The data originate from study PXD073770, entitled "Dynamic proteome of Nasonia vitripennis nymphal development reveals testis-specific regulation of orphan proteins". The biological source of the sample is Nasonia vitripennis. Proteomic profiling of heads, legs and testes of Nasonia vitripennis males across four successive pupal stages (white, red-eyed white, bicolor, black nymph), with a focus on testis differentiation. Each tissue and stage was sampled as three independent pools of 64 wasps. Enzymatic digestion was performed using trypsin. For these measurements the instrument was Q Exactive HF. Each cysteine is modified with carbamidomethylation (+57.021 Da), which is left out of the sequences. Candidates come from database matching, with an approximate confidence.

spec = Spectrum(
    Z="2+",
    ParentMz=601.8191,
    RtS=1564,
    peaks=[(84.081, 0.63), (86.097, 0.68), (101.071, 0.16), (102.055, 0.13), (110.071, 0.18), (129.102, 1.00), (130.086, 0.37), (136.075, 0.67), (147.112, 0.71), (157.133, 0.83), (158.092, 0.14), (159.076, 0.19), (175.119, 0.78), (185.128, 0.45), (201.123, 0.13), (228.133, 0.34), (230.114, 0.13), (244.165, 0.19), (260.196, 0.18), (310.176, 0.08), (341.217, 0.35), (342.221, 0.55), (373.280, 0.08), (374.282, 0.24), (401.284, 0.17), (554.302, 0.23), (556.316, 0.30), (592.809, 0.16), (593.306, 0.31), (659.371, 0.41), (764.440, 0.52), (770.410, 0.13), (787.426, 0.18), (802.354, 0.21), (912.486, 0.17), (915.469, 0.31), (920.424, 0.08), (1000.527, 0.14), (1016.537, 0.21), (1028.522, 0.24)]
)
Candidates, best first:
  LCNREELLR, probability 0.90
Precursor error: -0.1 ppm
Cleavages seen: 3 of 8
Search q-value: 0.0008
Stretches of unproven order: L1-R4
Peak identities: y1 (175.119), y3 (401.284), y5 (659.371), b6 (802.354), b8 (1028.522), y1-NH3 (158.092), y7-NH3 (912.486), a8 (1000.527), p-H2O(2+) (592.809), p-NH3(2+) (593.306), L/I immonium (86.097), E immonium (102.055)